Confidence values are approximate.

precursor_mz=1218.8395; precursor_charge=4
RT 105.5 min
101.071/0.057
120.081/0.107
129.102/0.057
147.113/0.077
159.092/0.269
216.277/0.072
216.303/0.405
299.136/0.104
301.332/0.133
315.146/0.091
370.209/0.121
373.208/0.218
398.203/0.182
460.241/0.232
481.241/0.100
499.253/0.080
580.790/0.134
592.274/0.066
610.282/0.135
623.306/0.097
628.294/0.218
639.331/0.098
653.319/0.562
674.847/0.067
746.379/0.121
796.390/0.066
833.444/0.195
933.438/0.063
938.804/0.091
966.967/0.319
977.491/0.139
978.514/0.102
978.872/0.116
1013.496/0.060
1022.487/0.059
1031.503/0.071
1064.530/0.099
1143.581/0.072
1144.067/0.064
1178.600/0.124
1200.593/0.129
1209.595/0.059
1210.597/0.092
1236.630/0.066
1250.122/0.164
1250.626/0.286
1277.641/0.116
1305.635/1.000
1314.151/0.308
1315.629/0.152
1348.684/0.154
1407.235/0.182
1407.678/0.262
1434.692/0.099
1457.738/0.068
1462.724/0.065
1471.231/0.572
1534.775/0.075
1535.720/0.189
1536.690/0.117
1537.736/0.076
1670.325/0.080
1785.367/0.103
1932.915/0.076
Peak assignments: none made
Potential peptides: unidentified
Observed mass: 4871.329 Da

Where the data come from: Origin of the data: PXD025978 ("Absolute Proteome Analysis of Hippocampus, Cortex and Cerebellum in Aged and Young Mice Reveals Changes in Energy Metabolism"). The sample under study is from Mus musculus. Digestion: trypsin. For these measurements the instrument was Q Exactive HF and fragmentation was done by HCD.